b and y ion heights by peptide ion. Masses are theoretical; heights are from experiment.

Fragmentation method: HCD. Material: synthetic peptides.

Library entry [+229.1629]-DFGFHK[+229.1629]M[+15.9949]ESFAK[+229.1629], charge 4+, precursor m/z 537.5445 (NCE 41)
345.197 <0.31> [b1]
376.276 <0.47> [y1]
397.562 <0.37> [b6^3]
417.211 <0.28> [b5^2]
446.574 <0.09> [b7^3]
447.313 <0.66> [y2]
489.588 <0.06> [b8^3]
492.266 <0.13> [b2]
518.599 <0.02> [b9^3]
549.287 <0.69> [b3]
591.301 <0.01> [b11^3]
594.381 <0.31> [y3]
595.840 <0.10> [b6^2]
657.878 <0.03> [y7^2]
669.357 <0.19> [b7^2]
681.413 <0.33> [y4]
696.355 <1.00> [b4]
810.456 <0.14> [y5]
833.414 <0.06> [b5]
886.448 <0.02> [b11^2]
957.491 <0.01> [y6]

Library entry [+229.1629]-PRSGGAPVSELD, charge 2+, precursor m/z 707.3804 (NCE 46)
134.045 <0.11> [y1]
247.129 <0.18> [y2]
378.222 <0.38> [b6^2]
426.748 <0.87> [b7^2]
476.282 <0.30> [b8^2]
483.324 <0.05> [b2]
519.798 <0.17> [b9^2]
584.320 <0.06> [b10^2]
627.378 <0.04> [b4]
684.399 <0.24> [b5]
755.436 <1.00> [b6]
852.489 <0.08> [b7]
951.557 <0.11> [b8]
1038.589 <0.09> [b9]
1167.632 <0.06> [b10]

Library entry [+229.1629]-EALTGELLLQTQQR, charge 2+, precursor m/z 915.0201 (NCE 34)
175.119 <0.38> [y1]
359.213 <1.00> [b1]
430.250 <1.00> [b2]
431.236 <0.12> [y3]
532.284 <0.25> [y4]
543.334 <0.88> [b3]
644.382 <0.50> [b4]
660.342 <0.25> [y5]
701.403 <0.12> [b5]
773.426 <0.25> [y6]
830.446 <0.62> [b6]
886.510 <0.25> [y7]
943.530 <0.50> [b7]
999.595 <0.38> [y8]
1056.614 <0.50> [b8]
1169.698 <0.25> [b9]
1185.659 <0.50> [y10]
1286.706 <0.62> [y11]
1297.756 <0.12> [b10]
1399.790 <0.25> [y12]
1470.828 <0.38> [y13]

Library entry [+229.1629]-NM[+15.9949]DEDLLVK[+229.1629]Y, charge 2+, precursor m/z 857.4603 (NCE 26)
344.213 <0.13> [b1]
491.249 <0.05> [b2]
539.339 <0.39> [y2]
606.275 <0.36> [b3]
638.407 <0.22> [y3]
735.318 <0.06> [b4]
751.492 <0.15> [y4]
766.923 <1.00> [b9^2]
850.345 <0.61> [b5]
864.576 <0.73> [y5]
963.429 <0.10> [b6]
979.603 <0.16> [y6]
1076.513 <0.16> [b7]
1108.645 <0.51> [y7]
1175.582 <0.32> [b8]
1223.672 <0.12> [y8]

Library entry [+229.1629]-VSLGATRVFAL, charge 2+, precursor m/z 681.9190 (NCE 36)
203.139 <0.14> [y2]
329.239 <0.86> [b1]
416.271 <0.57> [b2]
457.785 <0.57> [b7^2]
507.319 <0.14> [b8^2]
529.355 <0.43> [b3]
580.853 <0.43> [b9^2]
586.376 <0.14> [b4]
616.372 <0.57> [b10^2]
657.413 <0.43> [b5]
758.461 <0.14> [b6]
834.483 <0.57> [y8]
947.567 <0.43> [y9]
1034.599 <1.00> [y10]

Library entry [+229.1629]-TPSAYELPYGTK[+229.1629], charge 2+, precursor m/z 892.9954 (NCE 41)
331.218 <0.89> [b1]
376.276 <0.43> [y1]
477.323 <0.19> [y2]
515.303 <0.20> [b3]
534.345 <0.49> [y3]
586.340 <0.32> [b4]
697.408 <0.19> [y4]
749.403 <0.27> [b5]
794.461 <1.00> [y5]
878.446 <0.52> [b6]
907.545 <0.13> [y6]
991.530 <0.11> [b7]
1036.588 <0.03> [y7]
1199.651 <0.02> [y8]
1454.773 <0.02> [y11]

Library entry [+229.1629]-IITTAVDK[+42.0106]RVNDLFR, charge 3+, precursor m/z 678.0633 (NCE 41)
175.119 <0.70> [y1]
322.187 <0.10> [y2]
343.254 <0.57> [b1]
435.271 <0.81> [y3]
456.338 <0.32> [b2]
460.259 <0.02> [y7^2]
545.312 <1.00> [y8^2]
550.298 <0.08> [y4]
557.386 <0.17> [b3]
602.825 <0.02> [y9^2]
635.390 <0.02> [b9^2]
658.434 <0.21> [b4]
664.341 <0.14> [y5]
687.878 <0.01> [y11^2]
729.471 <0.24> [b5]
738.402 <0.01> [y12^2]
741.946 <0.02> [b11^2]
763.410 <0.21> [y6]
788.926 <0.03> [y13^2]
799.459 <0.30> [b12^2]
828.539 <0.08> [b6]
845.468 <0.07> [y14^2]
856.001 <0.03> [b13^2]
929.535 <0.03> [b14^2]
943.566 <0.21> [b7]
1089.616 <0.02> [y8]
1204.643 <0.01> [y9]

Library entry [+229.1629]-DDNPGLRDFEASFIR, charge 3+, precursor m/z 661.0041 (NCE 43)
175.119 <1.00> [y1]
288.203 <0.09> [y2]
345.197 <0.25> [b1]
435.271 <0.07> [y3]
460.224 <0.83> [b2]
499.267 <0.06> [b7^2]
522.303 <0.09> [y4]
556.780 <0.16> [b8^2]
570.793 <0.02> [y9^2]
574.267 <0.79> [b3]
593.341 <0.28> [y5]
627.336 <0.01> [y10^2]
630.315 <0.05> [b9^2]
655.846 <0.02> [y11^2]
671.320 <0.05> [b4]
694.836 <0.25> [b10^2]
704.373 <0.12> [y12^2]
722.383 <0.11> [y6]
728.341 <0.25> [b5]
730.354 <0.13> [b11^2]
761.394 <0.16> [y13^2]
773.870 <0.14> [b12^2]
818.908 <0.07> [y14^2]
841.425 <0.04> [b6]
847.405 <0.03> [b13^2]
869.452 <0.21> [y7]
903.947 <0.02> [b14^2]
984.479 <0.14> [y8]

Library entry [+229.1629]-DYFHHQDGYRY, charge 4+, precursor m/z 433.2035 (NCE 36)
182.081 <0.04> [y1]
310.487 <0.02> [b5^3]
338.182 <0.23> [y2]
345.197 <1.00> [b1]
391.516 <0.02> [b7^3]
396.698 <0.02> [b4^2]
465.227 <0.04> [b5^2]
469.709 <0.06> [y7^2]
501.246 <0.14> [y3]
508.260 <0.61> [b2]
529.256 <0.02> [b6^2]
538.239 <0.03> [y8^2]
558.267 <0.45> [y4]
611.773 <0.02> [y9^2]
655.329 <0.39> [b3]
673.294 <0.12> [y5]
792.388 <0.35> [b4]
801.353 <0.15> [y6]
938.411 <0.10> [y7]

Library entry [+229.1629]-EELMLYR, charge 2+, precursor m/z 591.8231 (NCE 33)
175.119 <1.00> [y1]
338.182 <0.08> [y2]
359.213 <0.20> [b1]
451.266 <0.04> [y3]
488.255 <0.26> [b2]
582.307 <0.06> [y4]
601.339 <0.36> [b3]
695.391 <0.15> [y5]
732.380 <0.55> [b4]
824.433 <0.12> [y6]
845.464 <0.43> [b5]
1008.527 <0.11> [b6]

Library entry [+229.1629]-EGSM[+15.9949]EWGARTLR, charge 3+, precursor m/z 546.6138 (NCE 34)
175.119 <0.27> [y1]
288.203 <0.02> [y2]
337.209 <0.04> [y6^2]
359.213 <0.06> [b1]
389.251 <0.06> [y3]
416.234 <0.02> [b2]
430.248 <1.00> [y7^2]
494.770 <0.04> [y8^2]
503.266 <0.08> [b3]
640.314 <0.04> [y11^2]
650.302 <0.04> [b4]
675.819 <0.04> [b10^2]
732.361 <0.08> [b11^2]
779.344 <0.15> [b5]

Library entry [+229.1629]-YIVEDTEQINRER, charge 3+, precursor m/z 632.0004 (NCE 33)
175.119 <0.37> [y1]
230.635 <0.01> [y3^2]
287.656 <0.02> [y4^2]
304.162 <0.05> [y2]
344.198 <0.02> [y5^2]
393.234 <0.15> [b1]
408.228 <0.27> [y6^2]
472.749 <0.02> [y7^2]
506.318 <0.20> [b2]
523.273 <1.00> [y8^2]
574.306 <0.03> [y4]
580.786 <0.13> [y9^2]
605.386 <0.21> [b3]
645.308 <0.02> [y10^2]
687.390 <0.02> [y5]
694.842 <0.05> [y11^2]
734.429 <0.12> [b4]
751.384 <0.08> [y12^2]
795.920 <0.02> [b11^2]
815.448 <0.02> [y6]
849.456 <0.39> [b5]
860.441 <0.11> [b12^2]
950.503 <0.04> [b6]
1079.546 <0.05> [b7]
1207.604 <0.02> [b8]